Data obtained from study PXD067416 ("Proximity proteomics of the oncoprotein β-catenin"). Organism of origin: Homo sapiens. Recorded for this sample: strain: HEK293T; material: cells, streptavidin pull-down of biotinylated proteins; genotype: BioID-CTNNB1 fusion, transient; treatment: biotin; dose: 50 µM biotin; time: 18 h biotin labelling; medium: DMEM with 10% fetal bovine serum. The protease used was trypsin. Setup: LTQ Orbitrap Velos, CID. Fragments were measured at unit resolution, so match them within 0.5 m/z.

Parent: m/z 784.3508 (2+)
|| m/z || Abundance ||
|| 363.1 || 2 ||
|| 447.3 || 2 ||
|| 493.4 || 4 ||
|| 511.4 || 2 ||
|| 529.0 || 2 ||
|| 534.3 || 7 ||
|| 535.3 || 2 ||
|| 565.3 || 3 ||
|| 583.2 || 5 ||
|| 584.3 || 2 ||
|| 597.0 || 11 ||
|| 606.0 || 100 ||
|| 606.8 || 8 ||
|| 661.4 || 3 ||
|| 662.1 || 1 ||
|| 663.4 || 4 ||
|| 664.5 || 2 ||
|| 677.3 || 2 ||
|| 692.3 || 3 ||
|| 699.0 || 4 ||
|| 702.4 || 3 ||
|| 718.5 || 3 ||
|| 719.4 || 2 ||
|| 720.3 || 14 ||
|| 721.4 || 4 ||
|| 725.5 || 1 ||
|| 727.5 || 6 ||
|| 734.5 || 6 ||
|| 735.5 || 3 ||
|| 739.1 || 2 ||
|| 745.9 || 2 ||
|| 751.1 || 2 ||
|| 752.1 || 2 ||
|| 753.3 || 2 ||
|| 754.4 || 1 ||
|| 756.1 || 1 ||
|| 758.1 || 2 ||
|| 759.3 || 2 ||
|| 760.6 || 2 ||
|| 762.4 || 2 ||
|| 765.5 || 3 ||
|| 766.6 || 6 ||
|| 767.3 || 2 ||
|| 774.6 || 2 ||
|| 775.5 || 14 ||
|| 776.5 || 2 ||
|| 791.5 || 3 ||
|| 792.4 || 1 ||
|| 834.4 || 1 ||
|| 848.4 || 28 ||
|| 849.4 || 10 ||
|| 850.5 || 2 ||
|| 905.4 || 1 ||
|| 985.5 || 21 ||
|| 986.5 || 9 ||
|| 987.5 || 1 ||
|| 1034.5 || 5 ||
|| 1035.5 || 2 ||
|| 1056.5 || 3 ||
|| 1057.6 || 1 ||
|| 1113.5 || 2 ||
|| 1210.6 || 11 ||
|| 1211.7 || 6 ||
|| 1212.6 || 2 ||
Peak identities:
* 534.3 = y6
* 663.4 = y7
* 734.5 = y8
* 791.5 = y9
* 848.4 = y10
* 985.5 = y11
* 493.4 = y11²⁺
* 1056.5 = y12
* 529.0 = y12²⁺
* 1113.5 = y13
* 1210.6 = y14
* 606.0 = y14²⁺
* 699.0 = y16²⁺
* 727.5 = y17²⁺
* 583.2 = b8
* 720.3 = b9
* 1034.5 = b13
* 597.0 = y14-H2O²⁺
* 565.3 = b8-H2O
* 702.4 = b9-H2O
* 759.3 = b10-H2O
* 692.3 = a9
* 775.5 = parent-H2O²⁺
* 535.3 = y6 isotope
* 584.3 = b8 isotope
* 664.5 = y7 isotope
* 721.4 = b9 isotope
* 735.5 = y8 isotope
* 792.4 = y9 isotope
* 849.4 = y10 isotope
* 986.5 = y11 isotope
* 1035.5 = b13 isotope
* 1057.6 = y12 isotope
* 1211.7 = y14 isotope
Peptide: GGGGEPGAHGGAESGASGR (99%)
Modifications: none | Explained intensity: 82% | Bonds covered: 11 of 18 | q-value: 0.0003 | Source protein: Zinc finger protein 703 (ZNF703, Q9H7S9) | Residues: 261-279 | Protein's organism: Homo sapiens | Observed mass: 1566.687 Da